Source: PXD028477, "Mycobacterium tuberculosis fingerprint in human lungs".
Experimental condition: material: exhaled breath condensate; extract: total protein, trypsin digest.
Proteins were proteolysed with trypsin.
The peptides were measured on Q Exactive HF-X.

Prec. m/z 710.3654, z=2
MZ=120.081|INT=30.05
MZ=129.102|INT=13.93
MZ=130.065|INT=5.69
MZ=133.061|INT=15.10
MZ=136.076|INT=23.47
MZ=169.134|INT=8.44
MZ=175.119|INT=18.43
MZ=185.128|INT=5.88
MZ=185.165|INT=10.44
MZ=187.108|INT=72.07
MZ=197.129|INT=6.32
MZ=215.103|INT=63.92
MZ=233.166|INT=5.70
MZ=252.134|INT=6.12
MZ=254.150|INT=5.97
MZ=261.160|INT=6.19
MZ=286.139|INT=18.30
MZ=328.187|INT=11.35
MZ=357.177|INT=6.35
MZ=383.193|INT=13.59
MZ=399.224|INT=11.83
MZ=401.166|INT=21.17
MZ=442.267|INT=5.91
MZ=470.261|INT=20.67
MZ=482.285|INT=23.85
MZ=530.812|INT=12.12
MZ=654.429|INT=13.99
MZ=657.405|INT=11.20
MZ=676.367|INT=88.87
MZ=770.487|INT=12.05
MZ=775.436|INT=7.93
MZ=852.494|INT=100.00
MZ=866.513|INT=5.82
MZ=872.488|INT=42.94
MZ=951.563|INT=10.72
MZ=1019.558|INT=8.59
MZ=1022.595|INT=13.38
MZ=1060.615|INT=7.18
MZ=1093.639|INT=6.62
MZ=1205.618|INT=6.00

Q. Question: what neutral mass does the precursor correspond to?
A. That works out to 1418.716 Da: (m/z − 1.00728) × 2.

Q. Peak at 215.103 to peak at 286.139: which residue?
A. The observed gap, 71.036, agrees with the residue mass of alanine (A), 71.037.

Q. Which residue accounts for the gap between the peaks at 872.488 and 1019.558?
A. Observed 147.070, residue mass 147.068, matched to phenylalanine (F).

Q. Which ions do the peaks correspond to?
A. {"676.367": "y6", "775.436": "y7", "872.488": "y8", "1019.558": "y9", "1205.618": "y11", "215.103": "b2", "286.139": "b3", "401.166": "b4", "129.102": "y1-H2O", "187.108": "a2", "169.134": "internal PV-CO", "197.129": "internal PV", "254.150": "internal VPG", "383.193": "internal PGVE", "120.081": "imm. F"}

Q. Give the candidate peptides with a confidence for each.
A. DVADFPVPGVEFK
Posterior probability: 0.90
Not ruled out: nothing close
Likely interfering peptide: DVLAAVPGLPVVDR/2 at m/z 710.91, with y1 175.119, b3 328.187, b4 399.224, b5 470.261, y8 852.494, y9 951.563, y10 1022.595, y11 1093.639